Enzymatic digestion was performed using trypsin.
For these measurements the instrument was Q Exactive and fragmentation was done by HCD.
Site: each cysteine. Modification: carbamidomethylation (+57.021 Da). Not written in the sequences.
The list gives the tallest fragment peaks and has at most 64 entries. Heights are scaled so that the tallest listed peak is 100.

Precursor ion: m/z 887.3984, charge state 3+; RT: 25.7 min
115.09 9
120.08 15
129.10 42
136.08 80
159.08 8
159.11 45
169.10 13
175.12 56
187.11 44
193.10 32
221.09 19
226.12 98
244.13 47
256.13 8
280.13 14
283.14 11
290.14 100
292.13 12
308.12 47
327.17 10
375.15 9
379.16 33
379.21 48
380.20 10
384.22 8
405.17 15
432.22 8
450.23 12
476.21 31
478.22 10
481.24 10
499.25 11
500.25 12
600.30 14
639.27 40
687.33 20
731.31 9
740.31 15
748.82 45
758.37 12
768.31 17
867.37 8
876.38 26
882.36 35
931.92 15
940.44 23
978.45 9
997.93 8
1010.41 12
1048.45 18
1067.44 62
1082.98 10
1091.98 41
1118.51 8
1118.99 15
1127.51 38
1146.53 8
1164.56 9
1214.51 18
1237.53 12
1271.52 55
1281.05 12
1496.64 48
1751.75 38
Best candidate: VSGYASTDKPGTPQGFGQNEYADDR, probability 0.99
Modified residues: none; Molecular formula: C113H166N32O43; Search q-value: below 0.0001; Observed mass: 2659.173 Da; Residues the ladder does not order: P10-T12, P13-Q14
Assignments: 120.08 [imm(F)], 136.08 [imm(Y)], 159.08 [int(AS)], 159.11 [a2], 169.10 [b2-H2O], 175.12 [y1], 187.11 [b2], 193.10 [int(GY-CO)], 221.09 [int(GY)], 226.12 [b3-H2O], 244.13 [b3], 256.13 [int(PGT)], 283.14 [int(PQG)], 290.14 [y2], 292.13 [int(GYA)], 308.12 [int(SGY)], 327.17 [int(TPQ)], 375.15 [int(ASTD)], 379.16 [int(SGYA)], 384.22 [int(KPGT)], 405.17 [y3], 450.23 [a5], 476.21 [y4], 478.22 [b5], 481.24 [int(PGTPQ)], 639.27 [y5], 740.31 [y13-NH3++], 748.82 [y13++], 768.31 [y6], 867.37 [y16-H2O++], 876.38 [y16++], 882.36 [y7], 931.92 [y17-NH3++], 940.44 [y17++], 997.93 [y18++], 1010.41 [y8], 1048.45 [y19++], 1067.44 [y9], 1082.98 [y20-H2O++], 1091.98 [y20++], 1118.51 [y21-H2O++], 1118.99 [y21-NH3++], 1127.51 [y21++], 1146.53 [b12-H2O], 1164.56 [b12], 1214.51 [y10], 1237.53 [y23++], 1271.52 [y11], 1281.05 [y24++], 1496.64 [y13], 1751.75 [y16]